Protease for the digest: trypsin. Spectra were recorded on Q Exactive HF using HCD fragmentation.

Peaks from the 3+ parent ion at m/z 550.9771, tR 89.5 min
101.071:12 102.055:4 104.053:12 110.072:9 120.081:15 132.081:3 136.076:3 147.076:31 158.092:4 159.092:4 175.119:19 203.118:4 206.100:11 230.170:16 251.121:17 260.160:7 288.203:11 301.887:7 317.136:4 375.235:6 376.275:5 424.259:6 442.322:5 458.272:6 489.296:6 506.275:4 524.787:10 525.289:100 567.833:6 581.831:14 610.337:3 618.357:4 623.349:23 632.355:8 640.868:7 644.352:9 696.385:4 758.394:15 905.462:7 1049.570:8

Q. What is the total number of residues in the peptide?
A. Peptide length = 10 residues.

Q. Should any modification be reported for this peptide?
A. Yes. Modification list: a TMT 6/10/11-plex tag on the N-terminus and a TMT 6/10/11-plex tag on K1.

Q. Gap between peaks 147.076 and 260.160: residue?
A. The peaks are 113.084 apart, matching leucine or isoleucine (L/I) with residue mass 113.084.

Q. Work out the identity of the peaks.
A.
- 147.076: y1 +Q
- 260.160: y2 +L
- 424.259: b3²⁺ +[TMT6plex]-K[TMT6plex]ME
- 1049.570: b5 +SD
- 525.289: b5²⁺
- 581.831: b6²⁺ +L
- 632.355: b7²⁺ +T
- 696.385: b8²⁺ +Q
- 623.349: b7-H2O²⁺
- 101.071: imm(Q)
- 102.055: imm(E)
- 104.053: imm(M)
- 230.170: whole tag

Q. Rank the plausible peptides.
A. [TMT6plex]-K[TMT6plex]MESDLTQLQ
Estimated confidence: secure, 99%